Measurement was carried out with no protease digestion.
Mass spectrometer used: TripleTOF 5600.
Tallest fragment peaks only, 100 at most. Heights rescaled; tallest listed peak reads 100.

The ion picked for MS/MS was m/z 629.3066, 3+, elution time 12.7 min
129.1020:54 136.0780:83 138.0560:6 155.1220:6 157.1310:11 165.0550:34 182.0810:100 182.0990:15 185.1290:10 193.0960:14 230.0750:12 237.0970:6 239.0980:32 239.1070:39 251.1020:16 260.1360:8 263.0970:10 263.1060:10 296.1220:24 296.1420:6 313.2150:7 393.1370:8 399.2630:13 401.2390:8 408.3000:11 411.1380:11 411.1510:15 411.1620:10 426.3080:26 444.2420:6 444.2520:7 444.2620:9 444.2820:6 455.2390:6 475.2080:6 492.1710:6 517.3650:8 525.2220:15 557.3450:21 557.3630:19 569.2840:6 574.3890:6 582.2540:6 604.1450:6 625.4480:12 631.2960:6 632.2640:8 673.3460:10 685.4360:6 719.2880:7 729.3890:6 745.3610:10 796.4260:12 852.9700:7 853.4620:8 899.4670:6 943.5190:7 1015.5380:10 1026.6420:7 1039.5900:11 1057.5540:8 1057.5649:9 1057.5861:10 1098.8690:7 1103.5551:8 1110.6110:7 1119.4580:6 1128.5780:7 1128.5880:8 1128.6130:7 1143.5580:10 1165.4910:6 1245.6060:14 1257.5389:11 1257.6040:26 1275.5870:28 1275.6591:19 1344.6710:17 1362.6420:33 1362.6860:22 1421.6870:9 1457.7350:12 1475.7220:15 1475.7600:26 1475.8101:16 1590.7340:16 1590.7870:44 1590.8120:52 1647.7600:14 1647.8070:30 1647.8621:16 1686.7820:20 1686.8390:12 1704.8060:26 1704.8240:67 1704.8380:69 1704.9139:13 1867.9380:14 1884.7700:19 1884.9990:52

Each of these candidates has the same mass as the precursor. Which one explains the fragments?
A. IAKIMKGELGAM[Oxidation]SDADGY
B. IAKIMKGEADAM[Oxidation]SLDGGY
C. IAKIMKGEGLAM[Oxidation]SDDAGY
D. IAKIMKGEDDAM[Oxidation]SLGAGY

B.

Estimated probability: 98%
Ion assignments: 136.0780: imm. Y, 157.1310: a2+, 182.0810: y1+, 185.1290: b2+, 230.0750: internal DGG, 239.1070: y2+, 296.1220: y3+, 393.1370: y4-H2O+, 408.3000: b4-H2O+, 411.1510: y4+, 426.3080: b4+, 444.2620: internal AKIM, 557.3450: b5+, 685.4360: b6+, 729.3890: b14-H2O++, 1057.5649: b10+, 1110.6110: b11-H2O+, 1128.6130: b11+, 1275.6591: b12+, 1344.6710: b13-H2O+, 1362.6860: b13+, 1457.7350: b14-H2O+, 1475.7600: b14+, 1590.7870: b15+, 1647.8070: b16+, 1686.8390: b17-H2O+, 1704.8240: b17+